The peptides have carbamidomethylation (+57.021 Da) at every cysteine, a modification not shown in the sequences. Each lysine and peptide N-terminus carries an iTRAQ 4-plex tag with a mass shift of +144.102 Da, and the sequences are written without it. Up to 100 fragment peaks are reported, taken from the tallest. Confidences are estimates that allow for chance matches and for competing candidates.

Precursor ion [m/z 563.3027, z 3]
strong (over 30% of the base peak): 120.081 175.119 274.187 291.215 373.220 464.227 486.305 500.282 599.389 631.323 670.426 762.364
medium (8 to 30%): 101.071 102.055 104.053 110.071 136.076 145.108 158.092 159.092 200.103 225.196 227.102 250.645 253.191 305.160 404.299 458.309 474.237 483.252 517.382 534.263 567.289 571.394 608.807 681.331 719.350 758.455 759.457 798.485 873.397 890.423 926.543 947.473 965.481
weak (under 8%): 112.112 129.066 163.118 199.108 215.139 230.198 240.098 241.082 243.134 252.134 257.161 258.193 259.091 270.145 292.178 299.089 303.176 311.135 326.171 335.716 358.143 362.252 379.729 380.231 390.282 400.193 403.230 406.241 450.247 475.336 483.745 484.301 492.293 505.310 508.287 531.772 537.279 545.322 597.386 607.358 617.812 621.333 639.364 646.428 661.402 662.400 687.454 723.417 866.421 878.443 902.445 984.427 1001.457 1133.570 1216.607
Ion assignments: imm Q at 101.071, imm E at 102.055, imm M at 104.053, whole tag at 145.108, y1-NH3 at 158.092, y1 at 175.119, int PE-CO at 199.108, int AQ at 200.103, int PE at 227.102, a1 at 230.198, y4 2+ at 250.645, y2-NH3 at 257.161, b1 at 258.193, y2 at 274.187, int PEV at 326.171, int MPE at 358.143, b2 at 373.220, y3 at 403.230, a3 at 458.309, y4-NH3 at 483.252, b3 at 486.305, y4 at 500.282, a4 at 571.394, b4 at 599.389, y5 at 631.323, b5 at 670.426, y6 at 762.364, b6 at 798.485, y7-NH3 at 873.397, y7 at 890.423, b7 at 926.543, y8-NH3 at 1001.457
Shortlist: {"LDLIAQQMMPEVR": 0.99}
Calculated monoisotopic mass: 1686.8919 Da
Explained intensity: 54%
Bond coverage: 12 of 12
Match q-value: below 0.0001
Protein: V-type proton ATPase subunit E 1 (Atp6v1e1, P50518)
Position in protein: 200-212
Species: Mus musculus
Observed mass: 1686.886 Da
Order taken from the database: none

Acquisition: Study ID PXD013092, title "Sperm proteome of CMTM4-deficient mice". The biological material was derived from Mus musculus. The sample: material: sperm; itraq mix: Cmtm4 knockout and wild type. Digestion was done with trypsin. Acquisition instrument: Q Exactive.